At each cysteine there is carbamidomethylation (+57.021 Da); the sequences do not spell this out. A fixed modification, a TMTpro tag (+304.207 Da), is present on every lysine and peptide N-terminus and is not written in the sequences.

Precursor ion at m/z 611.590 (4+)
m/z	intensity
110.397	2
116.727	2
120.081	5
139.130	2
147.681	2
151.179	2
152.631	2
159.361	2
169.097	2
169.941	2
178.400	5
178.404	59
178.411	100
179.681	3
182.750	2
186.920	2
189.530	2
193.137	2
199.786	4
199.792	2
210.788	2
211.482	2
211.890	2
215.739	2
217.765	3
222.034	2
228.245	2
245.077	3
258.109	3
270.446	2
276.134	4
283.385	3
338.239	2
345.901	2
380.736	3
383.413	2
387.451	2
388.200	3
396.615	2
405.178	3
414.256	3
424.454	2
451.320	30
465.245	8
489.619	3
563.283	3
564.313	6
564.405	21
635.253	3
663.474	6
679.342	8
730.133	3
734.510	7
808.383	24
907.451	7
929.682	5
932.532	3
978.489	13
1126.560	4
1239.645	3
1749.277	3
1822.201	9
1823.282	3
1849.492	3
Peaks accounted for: 451.32 (y1 +K) | 564.41 (y2 +L) | 663.47 (y3 +V) | 734.51 (y4 +A) | 465.25 (b1 +C) | 564.31 (b2 +V) | 679.34 (b3 +D) | 808.38 (b4 +E) | 907.45 (b5 +V) | 978.49 (b6 +A) | 405.18 (internal FQE) | 120.08 (imm. F)
Ranking:
1) CVDEVAFQEEVVAVLK | 99%
Modified residues: only the fixed ones; Matched intensity: 32%; Cleavages seen: 10 of 15; Order not fixed by the main ion series: F7-V12

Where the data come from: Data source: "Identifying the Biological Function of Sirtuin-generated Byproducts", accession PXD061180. Derived from Homo sapiens. The sample: strain: HCT116; material: cell lysate; extract: soluble fraction after 48-58 °C heat gradient; multiplexed treatments: water control, O-acetyl-ADP-ribose, ADP-ribose, nicotinamide, NAD, AMP (1 mM each). Protease: trypsin. MS instrument: Orbitrap Fusion Lumos | fragmentation: HCD.